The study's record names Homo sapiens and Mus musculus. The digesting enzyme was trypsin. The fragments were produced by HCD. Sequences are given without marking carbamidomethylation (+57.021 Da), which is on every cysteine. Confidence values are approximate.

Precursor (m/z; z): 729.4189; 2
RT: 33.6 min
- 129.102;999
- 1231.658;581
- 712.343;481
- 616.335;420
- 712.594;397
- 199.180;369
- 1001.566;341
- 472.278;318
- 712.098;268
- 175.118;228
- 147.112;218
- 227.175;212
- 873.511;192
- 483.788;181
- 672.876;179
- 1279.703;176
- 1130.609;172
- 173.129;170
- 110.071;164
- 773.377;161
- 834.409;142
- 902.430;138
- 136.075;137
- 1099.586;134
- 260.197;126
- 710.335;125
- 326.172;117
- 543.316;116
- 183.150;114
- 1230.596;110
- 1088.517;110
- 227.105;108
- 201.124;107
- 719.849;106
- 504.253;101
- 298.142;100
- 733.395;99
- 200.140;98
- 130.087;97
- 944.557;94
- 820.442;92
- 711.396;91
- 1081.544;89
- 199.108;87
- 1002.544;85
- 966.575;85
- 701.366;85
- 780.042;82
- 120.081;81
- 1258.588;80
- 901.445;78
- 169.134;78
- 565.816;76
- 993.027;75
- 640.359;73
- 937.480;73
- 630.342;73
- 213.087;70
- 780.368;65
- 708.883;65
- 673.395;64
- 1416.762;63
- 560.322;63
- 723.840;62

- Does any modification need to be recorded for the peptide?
  None.

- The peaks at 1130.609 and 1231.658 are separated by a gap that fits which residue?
  A residue mass of 101.048, that of threonine (T), matches the observed gap of 101.049.

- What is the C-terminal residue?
  That is lysine (K).

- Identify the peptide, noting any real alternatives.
  #1 IITEGASILRQEK: very strong

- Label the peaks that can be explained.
  147.112: y_1+
560.322: y_4+
673.395: y_5+
873.511: y_7+
944.557: y_8+
1001.566: y_9+
1130.609: y_10+
565.816: y_10++
1231.658: y_11+
616.335: y_11++
672.876: y_12++
227.175: b_2+
129.102: y_1-H2O+
130.087: y_1-NH3+
199.180: a_2+

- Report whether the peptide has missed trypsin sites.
  Uncut after R10; total 1.

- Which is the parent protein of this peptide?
  Protein phosphatase 3 catalytic subunit alpha (PPP3CA, Q08209, Homo sapiens), residues 64 to 76; it is shared, with other genes numbering 1.

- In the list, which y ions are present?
  y1, y4, y5, y7, y8, y9, y10, y11 and y12.

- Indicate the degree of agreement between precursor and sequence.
  Calculated m/z: 729.4197; error: -1.2 ppm.